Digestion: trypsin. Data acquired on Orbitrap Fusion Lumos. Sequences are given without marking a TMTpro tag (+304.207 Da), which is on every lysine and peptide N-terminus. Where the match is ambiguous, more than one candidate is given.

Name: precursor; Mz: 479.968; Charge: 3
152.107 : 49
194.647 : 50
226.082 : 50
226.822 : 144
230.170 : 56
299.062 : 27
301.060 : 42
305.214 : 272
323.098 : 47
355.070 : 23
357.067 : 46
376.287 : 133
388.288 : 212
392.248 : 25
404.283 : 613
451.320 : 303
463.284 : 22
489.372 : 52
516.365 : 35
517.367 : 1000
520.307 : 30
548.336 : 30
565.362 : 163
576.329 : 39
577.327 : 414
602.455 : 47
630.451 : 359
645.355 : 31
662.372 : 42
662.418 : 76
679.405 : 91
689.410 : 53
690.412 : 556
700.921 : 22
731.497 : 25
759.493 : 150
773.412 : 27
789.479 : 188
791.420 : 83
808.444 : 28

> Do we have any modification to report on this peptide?
No reportable modification.

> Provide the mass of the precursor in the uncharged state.
It is 1436.882 Da, since (m/z − 1.00728) × 3 gives that value.

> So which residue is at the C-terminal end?
K, that is, lysine.

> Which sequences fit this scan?
#1 VLLENNK [firm]

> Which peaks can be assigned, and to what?
y1 = 451.320; y2 = 565.362; y3 = 679.405; y4 = 808.444; b1 = 404.283; b2 = 517.367; b3 = 630.451; b4 = 759.493; y2-NH3 = 548.336; y3-NH3 = 662.372; y4-NH3 = 791.420; a1 = 376.287; a2 = 489.372; a3 = 602.455; a4 = 731.497; whole tag = 305.214

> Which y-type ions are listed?
y1, y2, y3 and y4.

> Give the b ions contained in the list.
b1, b2, b3 and b4.